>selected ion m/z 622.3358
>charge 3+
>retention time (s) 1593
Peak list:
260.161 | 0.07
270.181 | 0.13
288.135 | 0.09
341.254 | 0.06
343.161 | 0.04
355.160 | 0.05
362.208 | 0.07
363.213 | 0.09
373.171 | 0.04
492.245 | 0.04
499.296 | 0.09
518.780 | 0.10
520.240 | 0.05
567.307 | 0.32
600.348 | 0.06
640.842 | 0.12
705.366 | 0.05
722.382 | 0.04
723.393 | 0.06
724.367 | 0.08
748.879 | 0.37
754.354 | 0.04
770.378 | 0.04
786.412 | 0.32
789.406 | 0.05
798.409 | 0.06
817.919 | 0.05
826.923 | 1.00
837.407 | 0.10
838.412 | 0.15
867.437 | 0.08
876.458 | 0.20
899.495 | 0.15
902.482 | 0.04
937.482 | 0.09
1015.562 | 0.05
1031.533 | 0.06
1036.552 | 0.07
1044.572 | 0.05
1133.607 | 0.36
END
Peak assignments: 499.296 [y4+], 600.348 [y5+ +T], 786.412 [y7+ +GE], 899.495 [y8+ +L], 1036.552 [y9+ +H], 518.780 [y9++], 1133.607 [y10+ +P], 567.307 [y10++], 640.842 [y11++ +F], 705.366 [y12++ +E], 748.879 [y13++ +S], 798.409 [y14++ +V], 826.923 [y15++ +G], 876.458 [y16++ +V], 270.181 [b3+ +IVG], 789.406 [y14-H2O++], 817.919 [y15-H2O++], 373.171 [internal GVSE]
Best hit: IVGVSEFPHLGETPVQR
How sure: 99%
Mods: none
Elemental formula: C84H133N23O25
Calculated monoisotopic mass: 1863.9843 Da
Precursor mass error: +0.7 ppm
Backbone bonds with an ion: 12 of 16
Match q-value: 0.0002
Neutral mass: 1863.986 Da

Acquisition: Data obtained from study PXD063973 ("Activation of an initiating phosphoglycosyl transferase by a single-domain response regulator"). The sample originates from Myxococcus xanthus DK 1622. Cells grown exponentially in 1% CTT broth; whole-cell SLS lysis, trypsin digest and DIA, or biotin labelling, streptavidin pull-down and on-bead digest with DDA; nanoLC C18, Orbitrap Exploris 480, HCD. Recorded for this sample: strain: DK1622 background; material: cells. The digesting enzyme was trypsin. Acquired on Orbitrap Exploris 480 with HCD.